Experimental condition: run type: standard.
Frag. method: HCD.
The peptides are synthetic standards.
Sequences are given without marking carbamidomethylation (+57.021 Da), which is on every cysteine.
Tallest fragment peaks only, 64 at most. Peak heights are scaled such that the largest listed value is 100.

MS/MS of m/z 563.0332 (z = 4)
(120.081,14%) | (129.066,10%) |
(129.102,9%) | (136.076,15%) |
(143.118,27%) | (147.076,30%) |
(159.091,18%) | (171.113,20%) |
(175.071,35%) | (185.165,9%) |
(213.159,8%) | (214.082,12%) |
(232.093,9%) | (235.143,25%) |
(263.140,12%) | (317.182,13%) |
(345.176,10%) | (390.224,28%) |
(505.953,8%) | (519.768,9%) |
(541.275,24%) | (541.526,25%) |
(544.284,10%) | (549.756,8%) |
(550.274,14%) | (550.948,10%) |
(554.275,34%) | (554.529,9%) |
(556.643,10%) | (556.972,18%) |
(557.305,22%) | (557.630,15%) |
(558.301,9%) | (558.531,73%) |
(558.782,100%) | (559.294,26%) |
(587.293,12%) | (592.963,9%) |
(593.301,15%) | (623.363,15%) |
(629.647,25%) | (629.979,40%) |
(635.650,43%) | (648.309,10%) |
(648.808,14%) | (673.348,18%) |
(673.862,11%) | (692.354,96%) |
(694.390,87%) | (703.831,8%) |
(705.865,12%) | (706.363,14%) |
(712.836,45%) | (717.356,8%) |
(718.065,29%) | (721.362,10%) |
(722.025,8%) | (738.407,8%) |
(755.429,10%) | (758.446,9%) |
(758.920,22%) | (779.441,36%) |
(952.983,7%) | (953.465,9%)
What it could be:
- SSGLQQTHPNSFWPGHLLDK: 0.90
Mods: none
Formula: C101H149N29O30
Cleavages seen: 8 of 19
Neutral mass: 2248.104 Da
Residues the ladder does not order: T7-H8, P9-W13, P14-K20
Assignments: immonium F = 120.081, y1-H2O+ = 129.102, int(GL-CO) = 143.118, a2+ = 147.076, immonium W = 159.091, int(GL) = 171.113, b2+ = 175.071, b3-H2O+ = 214.082, b3+ = 232.093, a4+ = 317.182, b4+ = 345.176, y7++ = 390.224, y19++++ = 541.275, y19++++ 13C = 541.526, y14+++ = 550.274, precursor-H2O++++ = 558.531, precursor-NH3++++ = 558.782, y15+++ = 592.963, y15+++ 13C = 593.301, y16+++ = 635.650, y17+++ = 673.348, y18+++ = 692.354, y12++ = 705.865, y12++ 13C = 706.363, y19+++ = 721.362, y7+ = 779.441, y16++ = 952.983